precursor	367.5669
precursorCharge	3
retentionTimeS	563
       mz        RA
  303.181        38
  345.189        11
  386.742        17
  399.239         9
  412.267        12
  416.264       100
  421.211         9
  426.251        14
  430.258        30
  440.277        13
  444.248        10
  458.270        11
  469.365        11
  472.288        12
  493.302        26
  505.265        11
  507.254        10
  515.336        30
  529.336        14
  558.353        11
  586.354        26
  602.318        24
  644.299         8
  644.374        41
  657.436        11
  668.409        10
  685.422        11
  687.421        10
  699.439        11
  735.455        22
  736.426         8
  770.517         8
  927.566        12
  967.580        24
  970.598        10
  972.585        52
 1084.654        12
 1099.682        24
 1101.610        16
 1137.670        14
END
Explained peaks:
303.181 → y3
416.264 → y4
515.336 → y5
644.374 → y6
386.742 → y7^2
430.258 → y8^2
972.585 → y9
586.354 → b5
685.422 → b6
399.239 → y4-NH3
440.277 → b4-NH3
668.409 → b6-NH3
657.436 → a6
444.248 → internal SKEV
458.270 → internal ISKE
Call: KISKEVLAGR
Assignment confidence: 99%
Modifications: none
Formula: C48H89N15O14
Calculated monoisotopic mass: 1099.6713 Da
Precursor mass error: +6.8 ppm
Explained intensity: 54%
Organism: Homo sapiens
Measured neutral mass: 1099.679 Da

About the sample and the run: The biological material was derived from Homo sapiens. Recorded for this sample: material: pancreatic islets; clinical group: non-diabetic donor; treatment: none (untreated); extract: HLA class I-bound peptides (W6/32 immunoprecipitation). No protease was used to prepare these peptides. For these measurements the instrument was timsTOF SCP.